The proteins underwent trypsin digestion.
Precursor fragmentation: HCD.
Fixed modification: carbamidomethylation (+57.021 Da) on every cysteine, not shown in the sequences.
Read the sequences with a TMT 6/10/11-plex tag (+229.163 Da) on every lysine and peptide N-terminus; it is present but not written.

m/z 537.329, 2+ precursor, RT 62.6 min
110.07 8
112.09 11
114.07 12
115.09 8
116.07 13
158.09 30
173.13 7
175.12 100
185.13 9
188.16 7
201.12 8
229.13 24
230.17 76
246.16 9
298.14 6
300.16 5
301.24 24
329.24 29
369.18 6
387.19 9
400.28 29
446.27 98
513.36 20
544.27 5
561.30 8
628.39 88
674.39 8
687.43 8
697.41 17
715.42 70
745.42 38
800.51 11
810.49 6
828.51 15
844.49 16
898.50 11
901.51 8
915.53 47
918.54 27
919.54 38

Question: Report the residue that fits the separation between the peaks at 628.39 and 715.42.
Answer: The separation is 87.03, consistent with serine (S) at residue mass 87.03.

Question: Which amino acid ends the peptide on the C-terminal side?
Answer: Arginine, symbol R.

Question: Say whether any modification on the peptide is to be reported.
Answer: No, nothing to report.

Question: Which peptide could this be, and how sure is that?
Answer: VALDSLAR
Assignment confidence: 0.99

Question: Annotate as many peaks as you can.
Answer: imm R-17 112.09, y(1)-17 158.09, internal SL-28 173.13, y(1) 175.12, internal AL 185.13, internal SL 201.12, y(2)-17 229.13, whole tag 230.17, y(2) 246.16, internal ALD 300.16, a(1) 301.24, b(1) 329.24, internal ALDS 387.19, b(2) 400.28, y(4) 446.27, b(3) 513.36, y(5)-17 544.27, y(5) 561.30, b(4) 628.39, y(6) 674.39, a(5) 687.43, b(5)-18 697.41, b(5) 715.42, y(7) 745.42, a(6) 800.51, b(6)-18 810.49, b(6) 828.51

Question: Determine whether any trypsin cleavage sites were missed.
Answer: It has none.